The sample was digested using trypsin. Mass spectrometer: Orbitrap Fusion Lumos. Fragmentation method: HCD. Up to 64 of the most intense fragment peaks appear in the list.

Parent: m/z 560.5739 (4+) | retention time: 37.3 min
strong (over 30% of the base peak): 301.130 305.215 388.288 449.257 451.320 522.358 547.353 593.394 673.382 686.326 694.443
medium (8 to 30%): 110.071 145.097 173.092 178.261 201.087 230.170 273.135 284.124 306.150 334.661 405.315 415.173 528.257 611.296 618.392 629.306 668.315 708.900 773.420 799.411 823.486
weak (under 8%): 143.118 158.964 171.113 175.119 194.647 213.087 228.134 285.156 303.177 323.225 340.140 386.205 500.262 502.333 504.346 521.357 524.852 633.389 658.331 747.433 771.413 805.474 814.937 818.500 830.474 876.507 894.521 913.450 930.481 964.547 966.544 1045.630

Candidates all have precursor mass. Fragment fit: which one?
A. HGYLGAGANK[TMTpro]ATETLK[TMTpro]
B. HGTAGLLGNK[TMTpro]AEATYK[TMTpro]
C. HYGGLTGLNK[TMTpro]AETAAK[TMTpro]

Best fit: C
In terms of matched b and y ions, the counts are 2 for A, 1 for B and 17 for C.

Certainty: 0.99
Peak identities: 110.071 [Imm-H] | 143.118 [int GL-28] | 145.097 [int TA-28] | 171.113 [int GL] | 173.092 [int TA] | 201.087 [int AE] | 228.134 [int LN] | 273.135 [a2] | 285.156 [int GLN] | 301.130 [b2] | 305.215 [whole tag] | 306.150 [b6-18(2+)] | 334.661 [b7-18(2+)] | 340.140 [b3-18] | 386.205 [int TGLN] | 415.173 [b4] | 449.257 [b10(3+)] | 451.320 [y1] | 500.262 [a5] | 504.346 [y2-18] | 522.358 [y2] | 528.257 [b5] | 547.353 [int NK[TMTpro]] | 593.394 [y3] | 611.296 [b6-18] | 618.392 [int NK[TMTpro]A] | 629.306 [b6] | 633.389 [int K[TMTpro]AE] | 658.331 [a7] | 668.315 [b7-18] | 673.382 [b10(2+)] | 686.326 [b7] | 694.443 [y4] | 708.900 [b11(2+)] | 747.433 [int NK[TMTpro]AE] | 771.413 [a8] | 773.420 [b12(2+)] | 799.411 [b8] | 805.474 [y5-18] | 814.937 [b13-18(2+)] | 823.486 [y5] | 876.507 [y6-18] | 894.521 [y6] | 913.450 [b9]